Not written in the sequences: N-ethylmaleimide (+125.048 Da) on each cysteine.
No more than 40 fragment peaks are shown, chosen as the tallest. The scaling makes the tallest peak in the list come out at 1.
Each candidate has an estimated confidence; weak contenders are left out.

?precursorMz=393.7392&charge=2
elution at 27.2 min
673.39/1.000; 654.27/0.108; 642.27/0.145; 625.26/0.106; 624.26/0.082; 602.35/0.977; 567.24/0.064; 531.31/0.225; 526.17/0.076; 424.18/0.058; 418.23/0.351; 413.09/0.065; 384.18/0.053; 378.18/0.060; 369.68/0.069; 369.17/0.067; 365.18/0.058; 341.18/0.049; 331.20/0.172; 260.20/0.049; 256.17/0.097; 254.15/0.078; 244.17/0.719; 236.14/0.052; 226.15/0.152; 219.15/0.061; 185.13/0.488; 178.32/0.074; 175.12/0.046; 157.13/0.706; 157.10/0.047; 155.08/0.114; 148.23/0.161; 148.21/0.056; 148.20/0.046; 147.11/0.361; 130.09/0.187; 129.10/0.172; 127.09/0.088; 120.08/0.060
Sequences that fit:
1. IAAISSPK: confident
Modifications: none
Bond coverage: 7 of 7
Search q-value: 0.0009
Stretches of unproven order: none
Ions assigned:
y1-18: 129.10
y1-17: 130.09
y1: 147.11
a2: 157.13
b2: 185.13
y2-18: 226.15
y2: 244.17
b3: 256.17
y3: 331.20
y4: 418.23
y5: 531.31
y6: 602.35
y7: 673.39

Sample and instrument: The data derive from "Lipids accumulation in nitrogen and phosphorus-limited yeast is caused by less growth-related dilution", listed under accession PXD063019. Species in the dataset: Yarrowia lipolytica and Rhodotorula toruloides. Recorded for this sample: strain: IFO0880; material: cells; method: label-free data-dependent acquisition, Orbitrap Fusion Lumos. Proteins were subjected to digestion with trypsin. Tandem mass spectra were obtained by HCD.